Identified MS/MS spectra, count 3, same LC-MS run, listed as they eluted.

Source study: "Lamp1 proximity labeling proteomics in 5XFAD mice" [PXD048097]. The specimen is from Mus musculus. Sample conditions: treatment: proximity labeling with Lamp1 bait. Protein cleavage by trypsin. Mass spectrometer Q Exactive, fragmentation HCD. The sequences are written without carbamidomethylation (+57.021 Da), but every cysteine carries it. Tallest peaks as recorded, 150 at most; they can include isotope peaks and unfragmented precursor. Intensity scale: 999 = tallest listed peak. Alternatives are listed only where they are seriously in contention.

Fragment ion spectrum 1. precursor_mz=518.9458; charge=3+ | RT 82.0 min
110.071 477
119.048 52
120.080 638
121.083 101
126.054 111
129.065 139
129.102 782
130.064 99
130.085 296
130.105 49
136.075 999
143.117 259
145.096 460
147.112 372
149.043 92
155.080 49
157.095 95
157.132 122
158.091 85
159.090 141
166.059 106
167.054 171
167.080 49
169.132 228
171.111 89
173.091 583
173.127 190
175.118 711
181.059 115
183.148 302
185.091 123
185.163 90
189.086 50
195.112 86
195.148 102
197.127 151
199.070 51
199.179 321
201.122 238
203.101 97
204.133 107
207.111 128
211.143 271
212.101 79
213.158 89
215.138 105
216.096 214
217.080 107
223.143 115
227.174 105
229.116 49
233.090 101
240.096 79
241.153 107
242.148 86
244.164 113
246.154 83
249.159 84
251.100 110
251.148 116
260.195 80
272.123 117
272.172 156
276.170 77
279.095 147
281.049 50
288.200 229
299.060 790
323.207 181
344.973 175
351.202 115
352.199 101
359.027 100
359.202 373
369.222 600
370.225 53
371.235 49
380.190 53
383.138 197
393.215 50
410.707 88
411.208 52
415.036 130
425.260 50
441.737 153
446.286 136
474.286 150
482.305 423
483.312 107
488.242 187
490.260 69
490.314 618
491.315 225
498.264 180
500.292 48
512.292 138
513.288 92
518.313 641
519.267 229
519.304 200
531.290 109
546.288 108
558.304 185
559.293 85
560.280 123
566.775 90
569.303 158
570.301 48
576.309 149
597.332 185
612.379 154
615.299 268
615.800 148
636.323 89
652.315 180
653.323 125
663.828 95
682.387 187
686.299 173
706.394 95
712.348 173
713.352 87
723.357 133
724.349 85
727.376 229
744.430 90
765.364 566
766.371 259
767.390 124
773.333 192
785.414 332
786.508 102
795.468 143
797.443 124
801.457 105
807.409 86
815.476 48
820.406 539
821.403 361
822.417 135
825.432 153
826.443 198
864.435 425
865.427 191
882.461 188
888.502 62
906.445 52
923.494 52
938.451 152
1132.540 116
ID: QPPGPVPPPSLPSER
ID confidence: 0.90
Mods: none | Protein: ARF GTPase-activating protein GIT1 (Git1, Q68FF6) | Residues the ladder does not order: Q1-G4, P5-V6, P9-L11, P12-E14
Interpreted peaks:
y1 +R	175.12
y4 +PSE	488.24
y7 +PSL	785.41
y8 +P	882.46
y8 2+	441.74
y9 2+ +P	490.26
b4	380.19
b6 +PV	576.31
y1-NH3	158.09
y8-NH3	865.43
b6-H2O	558.30

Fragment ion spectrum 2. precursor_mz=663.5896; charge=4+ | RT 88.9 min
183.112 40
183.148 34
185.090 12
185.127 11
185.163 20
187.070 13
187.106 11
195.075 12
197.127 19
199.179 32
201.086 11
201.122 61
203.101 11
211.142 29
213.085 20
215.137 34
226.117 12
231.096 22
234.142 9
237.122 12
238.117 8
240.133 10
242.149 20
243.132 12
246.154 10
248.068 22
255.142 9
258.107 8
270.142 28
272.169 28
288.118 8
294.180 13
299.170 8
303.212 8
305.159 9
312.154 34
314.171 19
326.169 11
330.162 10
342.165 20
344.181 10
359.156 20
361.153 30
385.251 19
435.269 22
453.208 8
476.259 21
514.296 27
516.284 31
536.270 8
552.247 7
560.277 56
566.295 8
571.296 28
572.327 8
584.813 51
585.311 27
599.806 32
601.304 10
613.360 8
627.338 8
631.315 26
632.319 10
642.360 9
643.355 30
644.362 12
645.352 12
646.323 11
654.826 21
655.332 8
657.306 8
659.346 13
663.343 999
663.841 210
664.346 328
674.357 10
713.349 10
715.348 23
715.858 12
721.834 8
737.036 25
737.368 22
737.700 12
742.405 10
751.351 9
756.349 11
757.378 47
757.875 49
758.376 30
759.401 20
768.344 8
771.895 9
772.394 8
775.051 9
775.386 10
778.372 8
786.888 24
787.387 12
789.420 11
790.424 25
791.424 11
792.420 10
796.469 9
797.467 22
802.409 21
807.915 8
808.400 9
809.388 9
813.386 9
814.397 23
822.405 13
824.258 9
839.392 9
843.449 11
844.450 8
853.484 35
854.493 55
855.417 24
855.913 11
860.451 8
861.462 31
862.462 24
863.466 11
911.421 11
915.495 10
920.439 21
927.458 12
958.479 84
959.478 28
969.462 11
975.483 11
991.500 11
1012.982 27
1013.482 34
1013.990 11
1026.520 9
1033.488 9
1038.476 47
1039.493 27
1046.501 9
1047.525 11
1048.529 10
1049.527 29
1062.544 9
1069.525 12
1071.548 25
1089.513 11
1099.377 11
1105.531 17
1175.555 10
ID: VTELALSVEHLQNQNSEKDQVNR
ID confidence: 0.99
Mods: none | Protein: Rootletin (Crocc, Q8CJ40) | Residues the ladder does not order: V1-T2, V8-E9, L11-Q14, S16-E17, Q20-R23
Interpreted peaks:
y4	516.28
y5 +D	631.32
y6 +K	759.40
y8 +SE	975.48
y9 +N	1089.51
y13 2+	786.89
y14 2+ +H	855.42
y16 2+ +VE	969.46
y17 2+ +S	1012.98
y18 2+ +L	1069.53
y18 3+	713.35
y19 3+ +A	737.04
b2 +VT	201.12
b3 +E	330.16
b5 +LA	514.30
b18 3+	674.36
y11-H2O 2+	657.31
y12-NH3 2+	721.83
y13-NH3 2+	778.37
y15-NH3 2+	911.42
b2-H2O	183.11
b3-H2O	312.15
precursor-NH3 4+	659.35
internal-ELA	314.17
internal-TEL-H2O	326.17
internal-TEL	344.18
internal-SVEH	453.21
y5 M+1	632.32
y19 3+ M+1	737.37
y19 3+ M+2	737.70
y13 2+ M+1	787.39
y14 2+ M+1	855.91
y17 2+ M+1	1013.48
y17 2+ M+2	1013.99

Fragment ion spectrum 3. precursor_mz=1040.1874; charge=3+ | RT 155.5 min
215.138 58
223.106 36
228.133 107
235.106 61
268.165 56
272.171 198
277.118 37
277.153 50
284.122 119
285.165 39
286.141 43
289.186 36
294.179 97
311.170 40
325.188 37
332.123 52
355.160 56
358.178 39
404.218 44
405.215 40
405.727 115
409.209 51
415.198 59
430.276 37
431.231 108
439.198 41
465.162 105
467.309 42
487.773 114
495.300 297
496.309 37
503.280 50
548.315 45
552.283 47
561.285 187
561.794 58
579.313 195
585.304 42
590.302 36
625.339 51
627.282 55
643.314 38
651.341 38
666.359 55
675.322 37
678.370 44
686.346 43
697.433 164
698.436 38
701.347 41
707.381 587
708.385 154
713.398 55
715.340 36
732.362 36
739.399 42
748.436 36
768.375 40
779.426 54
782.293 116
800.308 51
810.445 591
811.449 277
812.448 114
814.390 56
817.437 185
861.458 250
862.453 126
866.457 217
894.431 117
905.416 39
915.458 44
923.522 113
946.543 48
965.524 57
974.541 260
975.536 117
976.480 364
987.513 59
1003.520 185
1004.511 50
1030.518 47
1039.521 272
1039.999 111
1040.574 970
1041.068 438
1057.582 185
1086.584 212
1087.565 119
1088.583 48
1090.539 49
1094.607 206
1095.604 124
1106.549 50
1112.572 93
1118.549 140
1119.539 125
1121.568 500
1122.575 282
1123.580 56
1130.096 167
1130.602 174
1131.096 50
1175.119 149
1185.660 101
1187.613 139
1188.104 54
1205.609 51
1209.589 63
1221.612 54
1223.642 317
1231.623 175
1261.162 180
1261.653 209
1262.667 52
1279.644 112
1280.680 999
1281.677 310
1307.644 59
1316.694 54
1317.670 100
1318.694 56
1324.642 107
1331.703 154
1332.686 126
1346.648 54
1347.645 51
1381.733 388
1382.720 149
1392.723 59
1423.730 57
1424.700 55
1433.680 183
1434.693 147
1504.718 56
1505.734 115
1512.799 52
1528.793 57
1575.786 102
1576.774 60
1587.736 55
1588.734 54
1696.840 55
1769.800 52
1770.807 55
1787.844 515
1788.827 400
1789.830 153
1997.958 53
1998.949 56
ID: RQPIPDPGLM[Oxidation]PLPDAASDLDWSNLVDAAK
ID confidence: 0.99
Mods: oxidation on M10 | Protein: Signal-induced proliferation-associated 1-like protein 1 (Sipa1l1, Q8C0T5) | Residues the ladder does not order: R1-Q2, P3-I4, P5-D6, P7-G8, P11-L12, P13-D14, S22-L24, A27-K29
Interpreted peaks:
y3 +AAK	289.19
y4 +D	404.22
y5 +V	503.28
y8 +SNL	817.44
y9 +W	1003.52
y10 +D	1118.55
y11 +L	1231.62
y12 +D	1346.65
y13 +S	1433.68
y14 +A	1504.72
y15 +A	1575.79
y17 +PD	1787.84
y17 2+	894.43
y19 +PL	1997.96
b2 +RQ	285.17
b4 +PI	495.30
b6 +PD	707.38
b8 +PG	861.46
b8 2+	431.23
b9 +L	974.54
b9 2+	487.77
b10 +M[Oxidation]	1121.57
b10 2+	561.29
b12 +PL	1331.70
b12 2+	666.36
y17-H2O	1769.80
b10-H2O 2+	552.28
a4	467.31
a9	946.54
internal-PGL	268.17
internal-PDA	284.12
internal-VDA	286.14
internal-PDAA	355.16
internal-LM[Oxidation]P	358.18
internal-LDW	415.20
internal-PGLM[Oxidation]PL	625.34
internal-PDPGLM[Oxidation]	627.28
b6 M+1	708.39
b9 M+1	975.54
b10 M+1	1122.58
b10 M+2	1123.58
y12 M+1	1347.65
y13 M+1	1434.69
y17-H2O M+1	1770.81
y19 M+1	1998.95
Probably co-isolated: YADDSFTPAFVSTVGIDFK (2+, m/z 1040.50): b2 235.11, y2 294.18, y3 409.21, b4 465.16, y5 579.31, y7 779.43, b7 800.31, y8 866.46, y9 965.52, y12 1280.68, y13 1381.73, y14 1528.79